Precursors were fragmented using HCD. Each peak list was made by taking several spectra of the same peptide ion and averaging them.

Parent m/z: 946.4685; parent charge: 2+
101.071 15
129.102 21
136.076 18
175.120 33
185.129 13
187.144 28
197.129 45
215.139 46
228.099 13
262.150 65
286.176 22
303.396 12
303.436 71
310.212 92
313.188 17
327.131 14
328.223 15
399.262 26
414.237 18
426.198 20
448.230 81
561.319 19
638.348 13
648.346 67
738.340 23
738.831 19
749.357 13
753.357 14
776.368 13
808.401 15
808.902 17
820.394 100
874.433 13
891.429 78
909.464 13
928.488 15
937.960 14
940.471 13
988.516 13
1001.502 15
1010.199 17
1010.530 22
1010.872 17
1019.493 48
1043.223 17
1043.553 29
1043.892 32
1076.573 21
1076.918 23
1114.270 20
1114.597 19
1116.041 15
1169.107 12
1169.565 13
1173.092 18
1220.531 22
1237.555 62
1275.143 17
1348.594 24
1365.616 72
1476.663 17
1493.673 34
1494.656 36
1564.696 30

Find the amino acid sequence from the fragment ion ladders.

Precursor m/z = 946.4685, charge = 2+, neutral mass = 1890.922 Da.

y ladder from the C-terminus, baseline water + proton = 19.018:
y1 175.120: +156.102 = R
y2 262.150: +87.030 = S
y3 448.230: +186.080 = W
y4 561.319: +113.089 = L/I
y5 648.346: +87.027 = S
y7 820.394: +172.048 = a gap, perhaps D + G
y8 891.429: +71.035 = A
y9 1019.493: +128.064 = Q
y? 1237.555: +218.062 = a gap, perhaps A + M(+15.99), or M + S
y? 1365.616: +128.061 = Q
y? 1493.673: +128.057 = Q
y? 1564.696: +71.023 = A
From the last y ion up to MH+: 327.23 = a gap that this step does not resolve

b series, N-terminal residue first, counted from a proton (1.007):
b2 215.139: +214.132 = a gap, perhaps L/I + T
b3 328.223: +113.084 = L/I
b4 399.262: +71.039 = A
b? 1001.502: +602.240 = a gap that this step does not resolve

That gives [gap 214.132]LAQQ[gap 218.062]QA[gap 172.048]SLWSR; these steps do not settle the rest. Each L may be isoleucine.

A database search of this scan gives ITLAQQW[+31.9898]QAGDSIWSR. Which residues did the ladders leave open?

214.132 Da is IT, whose residues add up to 214.132.
218.062 Da is W[+31.9898], whose residues add up to 218.069.
172.048 Da is GD, whose residues add up to 172.048.
Its calculated mass is 1890.922 Da, and the precursor gives 1890.922.

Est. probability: 0.99
Assignments: y1 = 175.120, y2 = 262.150, y3 = 448.230, y4 = 561.319, y5 = 648.346, y7 = 820.394, y8 = 891.429, y9 = 1019.493, y10 = 1237.555, y11 = 1365.616, y12 = 1493.673, y13 = 1564.696, b2 = 215.139, b3 = 328.223, b4 = 399.262, b8 = 1001.502, y10-NH3 = 1220.531, y11-NH3 = 1348.594, y12-NH3 = 1476.663, y12-H2O^2 = 738.340, y12-NH3^2 = 738.831, b2-H2O = 197.129, b3-H2O = 310.212, b6-NH3 = 638.348, a2 = 187.144, precursor-NH3^2 = 937.960, int(LA) = 185.129, int(TLA) = 286.176, int(LAQ) = 313.188, int(TLAQ) = 414.237, imm Q = 101.071, y12 isotope = 1494.656